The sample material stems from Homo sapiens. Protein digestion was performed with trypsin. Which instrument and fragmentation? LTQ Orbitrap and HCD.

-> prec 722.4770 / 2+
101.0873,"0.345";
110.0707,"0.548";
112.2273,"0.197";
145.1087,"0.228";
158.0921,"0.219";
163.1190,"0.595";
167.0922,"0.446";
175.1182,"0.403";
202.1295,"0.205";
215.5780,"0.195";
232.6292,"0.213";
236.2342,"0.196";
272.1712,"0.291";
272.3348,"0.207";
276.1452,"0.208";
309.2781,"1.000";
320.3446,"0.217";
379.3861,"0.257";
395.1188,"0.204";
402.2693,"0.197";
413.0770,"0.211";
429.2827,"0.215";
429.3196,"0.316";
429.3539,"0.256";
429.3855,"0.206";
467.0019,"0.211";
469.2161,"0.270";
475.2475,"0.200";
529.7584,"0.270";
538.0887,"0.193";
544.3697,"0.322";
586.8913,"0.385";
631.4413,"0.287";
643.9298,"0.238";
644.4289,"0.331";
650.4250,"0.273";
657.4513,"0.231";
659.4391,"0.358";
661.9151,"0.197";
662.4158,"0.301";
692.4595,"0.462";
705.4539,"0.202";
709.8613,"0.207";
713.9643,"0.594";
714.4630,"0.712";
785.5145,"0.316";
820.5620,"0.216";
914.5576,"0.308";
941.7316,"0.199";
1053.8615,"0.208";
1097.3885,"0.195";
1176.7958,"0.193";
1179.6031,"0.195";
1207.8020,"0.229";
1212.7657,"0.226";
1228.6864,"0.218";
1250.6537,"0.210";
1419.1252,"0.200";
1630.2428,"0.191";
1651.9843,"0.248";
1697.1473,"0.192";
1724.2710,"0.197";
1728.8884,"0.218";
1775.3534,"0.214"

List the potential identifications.
[+144.1021]-K[+144.1021]LEQLK[+144.1021]PR - 99%

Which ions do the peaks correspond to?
{"175.1182": "y1+", "272.1712": "y2+", "544.3697": "y3+", "657.4513": "y4+", "785.5145": "y5+", "914.5576": "y6+", "659.4391": "b3+", "586.8913": "b6++", "158.0921": "y1-NH3+", "631.4413": "a3+", "713.9643": "parent-NH3++", "145.1087": "tag ion", "714.4630": "parent-NH3++ M+1"}